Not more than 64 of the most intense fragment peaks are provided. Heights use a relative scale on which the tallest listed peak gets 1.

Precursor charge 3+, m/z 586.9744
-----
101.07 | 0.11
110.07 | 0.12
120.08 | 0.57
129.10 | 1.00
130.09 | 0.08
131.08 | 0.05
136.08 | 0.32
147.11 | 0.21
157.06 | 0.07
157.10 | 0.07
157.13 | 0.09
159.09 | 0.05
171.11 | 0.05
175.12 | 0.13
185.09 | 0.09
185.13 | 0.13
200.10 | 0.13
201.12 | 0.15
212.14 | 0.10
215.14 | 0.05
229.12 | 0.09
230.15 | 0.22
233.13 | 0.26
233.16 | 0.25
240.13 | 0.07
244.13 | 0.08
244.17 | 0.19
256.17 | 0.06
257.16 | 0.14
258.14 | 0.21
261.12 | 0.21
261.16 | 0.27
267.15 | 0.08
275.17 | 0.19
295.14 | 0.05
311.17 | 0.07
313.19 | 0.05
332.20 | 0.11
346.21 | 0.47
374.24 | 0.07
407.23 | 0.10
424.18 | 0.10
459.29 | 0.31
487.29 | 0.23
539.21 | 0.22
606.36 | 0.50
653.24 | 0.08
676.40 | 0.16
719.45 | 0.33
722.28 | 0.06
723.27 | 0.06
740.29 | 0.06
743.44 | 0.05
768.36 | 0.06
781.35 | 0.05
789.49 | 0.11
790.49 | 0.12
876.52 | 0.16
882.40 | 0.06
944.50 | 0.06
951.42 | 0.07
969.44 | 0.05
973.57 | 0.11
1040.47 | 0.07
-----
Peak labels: 147.11 (y1); 275.17 (y2); 346.21 (y3); 459.29 (y4); 606.36 (y5); 719.45 (y6); 790.49 (y7); 230.15 (b2); 768.36 (b6); 882.40 (b7); 969.44 (b8); 1040.47 (b9); 129.10 (y1-H2O); 130.09 (y1-NH3); 257.16 (y2-H2O); 258.14 (y2-NH3); 212.14 (b2-H2O); 951.42 (b8-H2O); 313.19 (int IAQ); 332.20 (int ALF); 374.24 (int LFI); 424.18 (int PYY); 539.21 (int PYYD); 740.29 (int PYYDNS); 101.07 (immonium Q); 120.08 (immonium F); 136.08 (immonium Y)
ID: TKPYYDNSALFIAQK (prob. 99%)
Chemical formula: C82H123N19O24
Mass error: +1.4 ppm
Intensity explained: 59%
Bond coverage: 10 of 14
Measured neutral mass: 1757.901 Da
Peptide ends: one end was not made by the enzyme

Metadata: Proteins were subjected to digestion with trypsin. Instrument used: Q Exactive.